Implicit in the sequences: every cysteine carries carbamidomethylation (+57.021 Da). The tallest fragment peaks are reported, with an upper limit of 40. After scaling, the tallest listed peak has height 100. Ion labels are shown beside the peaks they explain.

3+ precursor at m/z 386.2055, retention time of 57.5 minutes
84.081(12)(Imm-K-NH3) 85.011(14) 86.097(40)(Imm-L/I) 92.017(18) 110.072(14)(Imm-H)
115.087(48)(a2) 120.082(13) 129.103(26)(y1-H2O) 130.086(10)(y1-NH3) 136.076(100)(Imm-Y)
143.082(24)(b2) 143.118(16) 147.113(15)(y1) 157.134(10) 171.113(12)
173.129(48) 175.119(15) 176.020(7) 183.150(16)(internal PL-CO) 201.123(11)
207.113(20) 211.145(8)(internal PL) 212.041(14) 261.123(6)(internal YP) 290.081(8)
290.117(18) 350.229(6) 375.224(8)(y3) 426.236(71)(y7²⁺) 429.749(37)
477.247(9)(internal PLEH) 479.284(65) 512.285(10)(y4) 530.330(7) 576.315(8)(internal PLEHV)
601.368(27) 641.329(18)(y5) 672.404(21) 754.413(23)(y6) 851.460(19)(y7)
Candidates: {"AAYPLEHVEK": 0.99}
Calculated monoisotopic mass: 1155.5924 Da
Precursor error: +1.9 ppm
Matched intensity: 55%
Bonds covered: 7 of 9
Protein match: Phosphoenolpyruvate carboxykinase (ATP) (pckA, Q9HTZ7)
Protein positions: 306-315
Observed mass: 1155.595 Da
Stretches of unproven order: V8-E9

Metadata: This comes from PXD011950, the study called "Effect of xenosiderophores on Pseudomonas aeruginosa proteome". Species: Pseudomonas aeruginosa PAO1. Conditions of this sample: strain: PAO1; material: cell lysate; medium: iron-starvation medium. The proteins were cleaved with trypsin. The instrument used was Q Exactive.